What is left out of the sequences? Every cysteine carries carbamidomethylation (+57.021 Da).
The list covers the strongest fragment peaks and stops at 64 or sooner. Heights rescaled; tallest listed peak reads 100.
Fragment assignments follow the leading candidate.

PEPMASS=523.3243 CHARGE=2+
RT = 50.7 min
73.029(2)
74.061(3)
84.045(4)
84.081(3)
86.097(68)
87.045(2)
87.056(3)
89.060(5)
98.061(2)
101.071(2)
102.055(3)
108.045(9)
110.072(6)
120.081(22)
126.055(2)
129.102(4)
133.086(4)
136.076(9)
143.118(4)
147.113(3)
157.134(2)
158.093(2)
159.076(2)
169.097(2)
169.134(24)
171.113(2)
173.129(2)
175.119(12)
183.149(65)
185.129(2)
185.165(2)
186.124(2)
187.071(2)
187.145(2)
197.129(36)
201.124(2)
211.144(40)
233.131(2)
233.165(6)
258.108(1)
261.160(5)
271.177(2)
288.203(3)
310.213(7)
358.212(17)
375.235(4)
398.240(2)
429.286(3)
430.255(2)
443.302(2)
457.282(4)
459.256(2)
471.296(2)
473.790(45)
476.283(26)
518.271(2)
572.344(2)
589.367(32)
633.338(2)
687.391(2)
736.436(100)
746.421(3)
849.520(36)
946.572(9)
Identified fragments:
| m/z | ion |
|---|---|
| 74.061 | imm(T) |
| 86.097 | imm(L/I) |
| 120.081 | imm(F) |
| 158.093 | y1-NH3+ |
| 169.134 | a2+ |
| 173.129 | int. SL-CO |
| 175.119 | y1+ |
| 183.149 | int. PI-CO |
| 197.129 | b2+ |
| 201.124 | int. SL |
| 211.144 | int. PI |
| 233.165 | int. IF-CO |
| 261.160 | int. IF |
| 271.177 | y2-NH3+ |
| 288.203 | y2+ |
| 310.213 | b3+ |
| 358.212 | y3-NH3+ |
| 375.235 | y3+ |
| 429.286 | a4+ |
| 457.282 | b4+ |
| 459.256 | y4-NH3+ |
| 471.296 | int. PIFI |
| 473.790 | y8++ |
| 476.283 | y4+ |
| 572.344 | y5-NH3+ |
| 589.367 | y5+ |
| 736.436 | y6+ |
| 849.520 | y7+ |
| 946.572 | y8+ |
Peptide matches:
- VPIFITSLR (0.99)
Mods: none; Molecular formula: C50H84N12O12; Monoisotopic mass: 1044.6332 Da; Intensity explained: 85%; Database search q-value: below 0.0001; Neutral mass: 1044.634 Da; Residues the ladder does not order: none

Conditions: Species: Cupriavidus necator H16. Enzymatic digestion was performed using trypsin. Mass spectrometer: Q Exactive HF. Fragmentation method: HCD.